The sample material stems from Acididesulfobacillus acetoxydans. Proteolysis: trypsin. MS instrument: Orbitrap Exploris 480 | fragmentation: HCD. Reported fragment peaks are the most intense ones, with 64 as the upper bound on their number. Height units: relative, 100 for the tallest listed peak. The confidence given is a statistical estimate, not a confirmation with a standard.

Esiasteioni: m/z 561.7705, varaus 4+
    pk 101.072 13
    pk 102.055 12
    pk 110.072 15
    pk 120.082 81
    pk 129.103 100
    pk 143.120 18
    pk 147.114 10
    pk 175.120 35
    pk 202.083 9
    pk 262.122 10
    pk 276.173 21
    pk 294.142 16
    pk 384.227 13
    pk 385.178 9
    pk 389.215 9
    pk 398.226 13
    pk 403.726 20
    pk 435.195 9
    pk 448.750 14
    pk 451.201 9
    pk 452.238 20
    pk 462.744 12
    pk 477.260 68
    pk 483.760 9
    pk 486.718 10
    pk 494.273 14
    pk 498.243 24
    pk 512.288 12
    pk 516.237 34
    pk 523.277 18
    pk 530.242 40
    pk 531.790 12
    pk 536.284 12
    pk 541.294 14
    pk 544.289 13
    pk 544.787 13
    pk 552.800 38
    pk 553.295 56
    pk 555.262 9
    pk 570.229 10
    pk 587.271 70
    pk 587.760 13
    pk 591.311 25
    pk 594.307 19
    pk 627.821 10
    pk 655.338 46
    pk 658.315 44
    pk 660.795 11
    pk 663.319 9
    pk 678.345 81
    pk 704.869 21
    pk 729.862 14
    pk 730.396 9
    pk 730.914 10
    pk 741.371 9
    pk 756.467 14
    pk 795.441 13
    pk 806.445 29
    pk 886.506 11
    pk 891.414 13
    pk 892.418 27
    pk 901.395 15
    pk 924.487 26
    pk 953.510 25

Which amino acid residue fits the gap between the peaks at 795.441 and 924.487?
The step is 129.046; glutamate (E) has residue mass 129.043 and matches it.

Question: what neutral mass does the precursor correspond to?
2243.053 Da [(m/z − 1.00728) × 4].

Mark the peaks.
y1 +R 175.120; y4 +GM[Oxidation]H 516.237; y5 +A 587.271; y5^2 294.142; y6 +A 658.315; y8 +DQ 901.395; y8^2 451.201; y9^2 +A 486.718; y10^2 +S 530.242; y12^2 +FN 660.795; b4 494.273; b7 +TSL 795.441; b7^2 398.226; b8 +E 924.487; b8^2 462.744; b9^2 +F 536.284; b13^2 729.862; y4-64 452.238; y5-64 523.277; y7-17^2 385.178; y10-64^2 498.243; b7-18^2 389.215; b11-18^2 627.821; b12-18^2 663.319; imm(Q) 101.072; imm(E) 102.055; imm(H) 110.072; imm(F) 120.082

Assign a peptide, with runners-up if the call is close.
1. VKHETSLEFNSADQAAGM[Oxidation]HR (high)
Looks chimeric with: GIFKSSEVTR/2 at m/z 562.31, with y5 591.311; y6 678.345; y7 806.445; y8 953.510